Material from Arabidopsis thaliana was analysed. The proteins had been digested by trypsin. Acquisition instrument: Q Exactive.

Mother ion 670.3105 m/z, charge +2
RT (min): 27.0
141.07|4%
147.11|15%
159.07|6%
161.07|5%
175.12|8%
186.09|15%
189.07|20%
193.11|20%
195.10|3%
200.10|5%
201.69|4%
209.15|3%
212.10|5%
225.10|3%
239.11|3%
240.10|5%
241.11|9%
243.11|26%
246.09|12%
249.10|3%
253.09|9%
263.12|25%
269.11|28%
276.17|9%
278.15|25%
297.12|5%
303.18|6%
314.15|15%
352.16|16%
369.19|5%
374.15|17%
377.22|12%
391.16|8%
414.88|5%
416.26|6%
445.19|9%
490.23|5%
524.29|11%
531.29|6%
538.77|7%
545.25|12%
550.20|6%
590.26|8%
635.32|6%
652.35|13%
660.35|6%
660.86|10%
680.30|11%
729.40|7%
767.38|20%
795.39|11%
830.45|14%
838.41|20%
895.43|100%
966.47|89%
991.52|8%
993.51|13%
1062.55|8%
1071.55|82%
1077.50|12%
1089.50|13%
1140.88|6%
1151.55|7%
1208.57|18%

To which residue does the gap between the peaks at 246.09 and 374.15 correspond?
The gap equals 128.06 and corresponds to glutamine (Q), which has a residue mass of 128.06.

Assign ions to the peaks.
  147.11 y1 +K
  278.15 y2 +M
  377.22 y3 +V
  524.29 y4 +F
  652.35 y5 +Q
  767.38 y6 +D
  838.41 y7 +A
  895.43 y8 +G
  966.47 y9 +A
  1151.55 y11 +GQ
  1208.57 y12 +G
  189.07 b2 +MG
  246.09 b3 +G
  374.15 b4 +Q
  445.19 b5 +A
  635.32 y5-NH3
  1077.50 y10-NH3
  538.77 y10-H2O++
  161.07 a2
  186.09 GQ internal
  200.10 QA internal
  243.11 GGQ internal
  314.15 GGQA internal
  391.16 DQF internal
  490.23 DQFV internal

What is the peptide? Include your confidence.
MGGQAGADQFVMK, 99%
Probably mixed in: FAQYTGANAIAGR, charge 2, m/z 670.34; its peaks: y1 175.12, y3 303.18, y4 416.26, y8 729.40, y9 830.45, y10 993.51